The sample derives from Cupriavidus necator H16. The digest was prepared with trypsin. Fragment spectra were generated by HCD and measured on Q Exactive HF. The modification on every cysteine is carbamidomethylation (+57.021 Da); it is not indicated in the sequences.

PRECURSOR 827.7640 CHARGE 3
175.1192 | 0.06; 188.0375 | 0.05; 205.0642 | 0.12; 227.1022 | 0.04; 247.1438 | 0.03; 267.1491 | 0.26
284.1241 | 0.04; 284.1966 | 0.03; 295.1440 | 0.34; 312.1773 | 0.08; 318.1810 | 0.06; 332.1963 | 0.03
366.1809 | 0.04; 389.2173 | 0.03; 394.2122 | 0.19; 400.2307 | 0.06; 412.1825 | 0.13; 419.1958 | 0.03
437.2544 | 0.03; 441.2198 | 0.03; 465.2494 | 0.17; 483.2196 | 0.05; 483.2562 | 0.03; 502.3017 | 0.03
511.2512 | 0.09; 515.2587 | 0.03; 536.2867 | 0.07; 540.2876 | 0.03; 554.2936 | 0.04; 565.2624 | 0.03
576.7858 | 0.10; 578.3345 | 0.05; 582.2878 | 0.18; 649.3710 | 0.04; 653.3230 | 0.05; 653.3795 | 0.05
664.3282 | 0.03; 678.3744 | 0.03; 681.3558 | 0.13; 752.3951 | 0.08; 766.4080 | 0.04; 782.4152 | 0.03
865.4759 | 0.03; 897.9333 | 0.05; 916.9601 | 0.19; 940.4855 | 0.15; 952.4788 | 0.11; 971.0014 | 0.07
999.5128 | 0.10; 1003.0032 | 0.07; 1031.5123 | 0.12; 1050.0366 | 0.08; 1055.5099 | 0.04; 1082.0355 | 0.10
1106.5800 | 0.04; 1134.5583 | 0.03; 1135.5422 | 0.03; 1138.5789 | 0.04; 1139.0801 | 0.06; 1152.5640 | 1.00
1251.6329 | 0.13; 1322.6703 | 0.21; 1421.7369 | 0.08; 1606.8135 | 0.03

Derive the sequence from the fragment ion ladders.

Neutral mass 2480.270 Da (precursor m/z 827.7640, 3+).

The y-ion series, read from the C-terminus, with a start of 19.018 (water plus a proton):
y1 175.1192: +156.1014 = R
y2 312.1773: +137.0581 = H
y3 441.2198: +129.0425 = E
y4 540.2876: +99.0678 = V
y6 782.4152: +242.1276 = possibly E + L/I, or K + N
y8 940.4855: +158.0703 = possibly A + S, or G + T
y9 1055.5099: +115.0244 = D
y10 1152.5640: +97.0541 = P
y11 1251.6329: +99.0689 = V
y12 1322.6703: +71.0374 = A
y13 1421.7369: +99.0666 = V
y15 1606.8135: +185.0766 = possibly A + N, or G + Q
MH+ minus the last y ion: 874.46 = a gap that this step does not resolve

With a proton (1.007) as the starting point, the b ladder from the N-terminus reads:
b2 295.1440: +294.1367 = maybe F + F
b3 394.2122: +99.0682 = V
b4 465.2494: +71.0372 = A
b5 578.3345: +113.0851 = L/I
b6 649.3710: +71.0365 = A

Across the two ladders, b 649.3710 to the complement of y 1606.8135: 226.10 = possibly E + P

The steps fix <gap 294.1367>VALA<gap 226.10><gap 185.0766>VAVPD<gap 158.0703><gap 242.1276>VEHR, where a mass stands for residues that they leave open. L = Leu or Ile.

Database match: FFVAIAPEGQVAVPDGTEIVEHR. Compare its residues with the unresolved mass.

FF weighs 294.137, for the gap of 294.1367.
PE weighs 226.095, for the gap of 226.10.
GQ weighs 185.080, for the gap of 185.0766.
GT weighs 158.069, for the gap of 158.0703.
EI weighs 242.127, for the gap of 242.1276.
The whole peptide comes to 2480.270 Da, against 2480.270 measured.

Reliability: 99%
Interpreted peaks: 175.1192 y_1 | 227.1022 int. PE | 247.1438 int. FV | 267.1491 a_2 | 284.1241 int. PEG | 284.1966 int. VAI | 295.1440 b_2 | 312.1773 y_2 | 318.1810 y_5-H2O^2 | 394.2122 b_3 | 412.1825 int. PEGQ | 437.2544 a_4 | 441.2198 y_3 | 465.2494 b_4 | 511.2512 int. PEGQV | 540.2876 y_4 | 576.7858 y_10^2 | 578.3345 b_5 | 582.2878 int. PEGQVA | 649.3710 b_6 | 653.3230 y_12-NH3^2 | 782.4152 y_6 | 916.9601 y_17^2 | 940.4855 y_8 | 952.4788 y_18^2 | 1055.5099 y_9 | 1134.5583 y_10-H2O | 1135.5422 y_10-NH3 | 1152.5640 y_10 | 1251.6329 y_11 | 1322.6703 y_12 | 1421.7369 y_13 | 1606.8135 y_15